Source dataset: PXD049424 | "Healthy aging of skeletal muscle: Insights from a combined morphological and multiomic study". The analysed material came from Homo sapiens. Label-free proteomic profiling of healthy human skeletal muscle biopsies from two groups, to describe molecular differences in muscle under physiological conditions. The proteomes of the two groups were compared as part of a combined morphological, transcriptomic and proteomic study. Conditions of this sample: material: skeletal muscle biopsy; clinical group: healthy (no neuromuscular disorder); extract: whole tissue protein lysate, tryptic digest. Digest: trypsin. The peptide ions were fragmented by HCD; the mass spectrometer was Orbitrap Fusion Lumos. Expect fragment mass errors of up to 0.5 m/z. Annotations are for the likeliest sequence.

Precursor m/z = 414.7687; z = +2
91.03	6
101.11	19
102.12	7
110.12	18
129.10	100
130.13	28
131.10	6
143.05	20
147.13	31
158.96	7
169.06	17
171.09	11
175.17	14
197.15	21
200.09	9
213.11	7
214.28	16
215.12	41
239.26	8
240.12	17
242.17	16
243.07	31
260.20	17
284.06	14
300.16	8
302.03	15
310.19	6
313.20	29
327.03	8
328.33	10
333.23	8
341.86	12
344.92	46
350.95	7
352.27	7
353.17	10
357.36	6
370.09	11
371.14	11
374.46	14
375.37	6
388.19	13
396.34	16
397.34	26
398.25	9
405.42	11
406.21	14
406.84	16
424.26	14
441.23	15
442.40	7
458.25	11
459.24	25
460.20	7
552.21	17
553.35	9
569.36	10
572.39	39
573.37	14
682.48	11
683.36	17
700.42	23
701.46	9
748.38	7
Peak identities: y1 = 147.13; y2 = 260.20; y3 = 388.19; y4 = 459.24; y5 = 572.39; y6 = 700.42; y6²⁺ = 350.95; b4 = 441.23; b5 = 569.36; b6 = 682.48; y1-H2O = 129.10; y2-H2O = 242.17; y6-NH3 = 683.36; b2-H2O = 239.26; b2-NH3 = 240.12; b3-H2O = 352.27; b3-NH3 = 353.17; b4-NH3 = 424.26; a1 = 101.11; y4 M+1 = 460.20; y5 M+1 = 573.37; y6 M+1 = 701.46
Peptide candidates:
1) KQLAQIK (prob. 90%)
Formula: C37H69N11O10
Precursor error: -0.0 ppm
Cleavages seen: 6 of 6